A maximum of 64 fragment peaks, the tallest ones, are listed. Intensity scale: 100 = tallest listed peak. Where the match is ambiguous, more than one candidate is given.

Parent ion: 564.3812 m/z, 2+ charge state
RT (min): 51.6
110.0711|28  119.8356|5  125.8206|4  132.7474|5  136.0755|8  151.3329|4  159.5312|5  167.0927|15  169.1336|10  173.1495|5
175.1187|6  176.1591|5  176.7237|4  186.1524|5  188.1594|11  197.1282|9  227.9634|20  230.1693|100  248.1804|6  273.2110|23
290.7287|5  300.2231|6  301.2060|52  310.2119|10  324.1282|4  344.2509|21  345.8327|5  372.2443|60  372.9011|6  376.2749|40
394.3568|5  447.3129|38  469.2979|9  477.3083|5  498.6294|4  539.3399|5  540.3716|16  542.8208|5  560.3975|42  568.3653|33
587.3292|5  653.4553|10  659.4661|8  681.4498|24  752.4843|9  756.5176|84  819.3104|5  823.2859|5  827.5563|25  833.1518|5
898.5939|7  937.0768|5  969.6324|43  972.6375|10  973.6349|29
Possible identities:
1) [TMT6plex]-APAVLAK[TMT6plex], long shot
2) [TMT6plex]-APAVALK[TMT6plex], long shot
3) [TMT6plex]-AAPVALK[TMT6plex], long shot
What each peak is (best match):
* 376.27 = y1
* 447.31 = y2
* 560.40 = y3
* 659.47 = y4
* 827.56 = y6
* 301.21 = b1
* 469.30 = b3
* 568.37 = b4
* 681.45 = b5
* 752.48 = b6
* 273.21 = a1
* 540.37 = a4
* 653.46 = a5
* 230.17 = whole tag

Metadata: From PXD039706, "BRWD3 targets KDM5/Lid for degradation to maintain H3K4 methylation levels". The sample was sourced from Drosophila melanogaster. Sample details: material: embryos; time: 18-24 h after egg laying; extract: anti-HA immunoprecipitation; mixed conditions: BRWD3-HA IP and Oregon-R control IP, 3 replicates each. Proteins were cut into peptides with trypsin. Mass spectrometer Orbitrap Fusion, fragmentation HCD.